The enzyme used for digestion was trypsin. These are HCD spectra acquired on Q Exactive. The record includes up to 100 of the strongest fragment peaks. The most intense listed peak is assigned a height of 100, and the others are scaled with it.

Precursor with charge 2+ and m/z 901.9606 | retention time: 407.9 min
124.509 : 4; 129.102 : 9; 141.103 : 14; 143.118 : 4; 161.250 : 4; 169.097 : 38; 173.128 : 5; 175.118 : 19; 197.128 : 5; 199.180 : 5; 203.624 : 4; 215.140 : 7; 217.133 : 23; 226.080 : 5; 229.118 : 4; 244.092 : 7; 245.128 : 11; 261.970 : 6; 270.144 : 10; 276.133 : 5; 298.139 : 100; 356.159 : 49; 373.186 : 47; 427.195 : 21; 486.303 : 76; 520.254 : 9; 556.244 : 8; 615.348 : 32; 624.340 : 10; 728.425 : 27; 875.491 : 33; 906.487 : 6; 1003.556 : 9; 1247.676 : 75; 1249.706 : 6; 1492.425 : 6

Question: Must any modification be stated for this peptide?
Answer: Yes. To be listed: cyclisation to pyroglutamate on the N-terminus.

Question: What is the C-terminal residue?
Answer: R = arginine.

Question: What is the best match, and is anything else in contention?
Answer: [Gln->pyro-Glu]-QFPAEPFQFIEPTLR 99%

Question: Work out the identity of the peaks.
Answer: internal PA-CO = 141.103; internal PA = 169.097; y1 = 175.118; internal TL-H2O = 197.128; internal TL = 215.140; internal FP-CO = 217.133; internal FP = 245.128; internal FQ = 276.133; internal PAE = 298.139; b3 = 356.159; internal PFQ = 373.186; b4 = 427.195; y4 = 486.303; internal PFQF = 520.254; b5 = 556.244; y5 = 615.348; y10++ = 624.340; y6 = 728.425; y7 = 875.491; y8 = 1003.556; y10 = 1247.676